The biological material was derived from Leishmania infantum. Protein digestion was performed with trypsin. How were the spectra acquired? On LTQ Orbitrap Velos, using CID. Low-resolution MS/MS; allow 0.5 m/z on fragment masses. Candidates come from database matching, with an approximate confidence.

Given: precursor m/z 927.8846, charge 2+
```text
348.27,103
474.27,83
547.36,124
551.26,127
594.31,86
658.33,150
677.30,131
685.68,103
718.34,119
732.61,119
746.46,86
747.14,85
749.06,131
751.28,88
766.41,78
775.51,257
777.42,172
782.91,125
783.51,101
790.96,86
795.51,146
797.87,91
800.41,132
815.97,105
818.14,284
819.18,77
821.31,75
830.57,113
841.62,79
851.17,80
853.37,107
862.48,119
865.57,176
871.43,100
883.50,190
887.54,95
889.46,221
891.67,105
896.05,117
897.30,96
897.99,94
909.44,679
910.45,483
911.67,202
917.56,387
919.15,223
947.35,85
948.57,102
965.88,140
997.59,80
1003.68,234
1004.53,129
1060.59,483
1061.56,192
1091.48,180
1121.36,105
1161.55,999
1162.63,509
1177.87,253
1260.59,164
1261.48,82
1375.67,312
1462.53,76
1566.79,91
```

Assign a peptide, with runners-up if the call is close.
1. YGGDSDVTGGGGGGGGGGSGGGGR | 99%

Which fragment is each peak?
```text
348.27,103 [?]
474.27,83 [?]
547.36,124 [y7]
551.26,127 [?]
594.31,86 [?]
658.33,150 [?]
677.30,131 [?]
685.68,103 [?]
718.34,119 [y10]
732.61,119 [?]
746.46,86 [?]
747.14,85 [?]
749.06,131 [?]
751.28,88 [?]
766.41,78 [?]
775.51,257 [y11]
777.42,172 [b8-H2O]
782.91,125 [?]
783.51,101 [?]
790.96,86 [?]
795.51,146 [b8]
797.87,91 [?]
800.41,132 [?]
815.97,105 [?]
818.14,284 [y22²⁺]
819.18,77 [?]
821.31,75 [?]
830.57,113 [?]
841.62,79 [?]
851.17,80 [?]
853.37,107 [?]
862.48,119 [?]
865.57,176 [?]
871.43,100 [y13-H2O]
883.50,190 [?]
887.54,95 [?]
889.46,221 [y13]
891.67,105 [?]
896.05,117 [?]
897.30,96 [?]
897.99,94 [?]
909.44,679 [b10]
910.45,483 [b10 isotope]
911.67,202 [?]
917.56,387 [?]
919.15,223 [parent-H2O²⁺]
947.35,85 [?]
948.57,102 [b11-H2O]
965.88,140 [?]
997.59,80 [?]
1003.68,234 [y15]
1004.53,129 [y15 isotope]
1060.59,483 [y16]
1061.56,192 [y16 isotope]
1091.48,180 [?]
1121.36,105 [?]
1161.55,999 [y17]
1162.63,509 [y17 isotope]
1177.87,253 [?]
1260.59,164 [y18]
1261.48,82 [y18 isotope]
1375.67,312 [y19]
1462.53,76 [y20]
1566.79,91 [b21]
```